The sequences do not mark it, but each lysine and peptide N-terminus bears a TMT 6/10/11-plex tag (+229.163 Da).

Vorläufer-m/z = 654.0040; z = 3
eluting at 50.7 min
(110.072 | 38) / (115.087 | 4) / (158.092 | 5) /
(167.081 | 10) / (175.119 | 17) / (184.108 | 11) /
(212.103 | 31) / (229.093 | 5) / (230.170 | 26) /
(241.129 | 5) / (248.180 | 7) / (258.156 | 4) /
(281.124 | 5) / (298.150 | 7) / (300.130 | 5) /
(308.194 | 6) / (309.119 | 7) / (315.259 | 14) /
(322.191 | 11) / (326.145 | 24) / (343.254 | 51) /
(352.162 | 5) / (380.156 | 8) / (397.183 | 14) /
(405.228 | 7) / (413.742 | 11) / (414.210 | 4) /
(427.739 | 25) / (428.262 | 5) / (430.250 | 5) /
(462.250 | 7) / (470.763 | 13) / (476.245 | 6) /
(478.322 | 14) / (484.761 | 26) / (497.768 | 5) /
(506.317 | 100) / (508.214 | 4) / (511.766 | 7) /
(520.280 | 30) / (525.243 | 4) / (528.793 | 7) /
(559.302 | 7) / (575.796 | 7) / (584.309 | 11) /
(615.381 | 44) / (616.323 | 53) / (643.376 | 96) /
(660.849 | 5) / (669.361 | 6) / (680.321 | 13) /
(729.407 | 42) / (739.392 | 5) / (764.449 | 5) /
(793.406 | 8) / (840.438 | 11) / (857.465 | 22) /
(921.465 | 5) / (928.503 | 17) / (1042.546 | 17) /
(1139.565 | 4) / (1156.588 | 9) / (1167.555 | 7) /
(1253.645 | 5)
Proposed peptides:
  LYHPNNAQLGM(ox)AVMR (confidence 95%)
Modifications: oxidation on M11
Formula: C82[13C]4H139N24[15N]O23S2
Monoisotopic mass: 1959.0022 Da
Precursor error: -6.1 ppm
Taxon: Equus caballus
Measured neutral mass: 1958.990 Da
Residues the ladder does not order: P4-N5, M11-A12, V13-M14
Annotation: 175.119 -> y1, 405.228 -> y3, 680.321 -> y6, 793.406 -> y7, 921.465 -> y8, 343.254 -> b1, 506.317 -> b2, 643.376 -> b3, 322.191 -> b3 2+, 427.739 -> b5 2+, 484.761 -> b6 2+, 520.280 -> b7 2+, 584.309 -> b8 2+, 669.361 -> b10 2+, 158.092 -> y1-NH3, 559.302 -> y5-CH4SO, 616.323 -> y6-CH4SO, 729.407 -> y7-CH4SO, 857.465 -> y8-CH4SO, 928.503 -> y9-CH4SO, 1042.546 -> y10-CH4SO, 1156.588 -> y11-CH4SO, 1253.645 -> y12-CH4SO, 476.245 -> b6-NH3 2+, 511.766 -> b7-NH3 2+, 575.796 -> b8-NH3 2+, 660.849 -> b10-NH3 2+, 315.259 -> a1, 478.322 -> a2, 615.381 -> a3, 184.108 -> PN-CO internal, 212.103 -> PN internal, 229.093 -> NN internal, 300.130 -> NNA internal, 326.145 -> PNN internal, 397.183 -> PNNA internal, 525.243 -> PNNAQ internal, 110.072 -> Imm-H, 230.170 -> intact tag

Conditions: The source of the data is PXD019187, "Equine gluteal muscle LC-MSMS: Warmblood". The sample was obtained from Equus caballus. Sample details: strain: Warmblood; material: gluteus medius muscle; mixed groups: myofibrillar myopathy and control horses in one TMT10 set; extract: RIPA buffer protein extract, tryptic peptides. The proteins had been digested by trypsin. Measured on Q Exactive HF.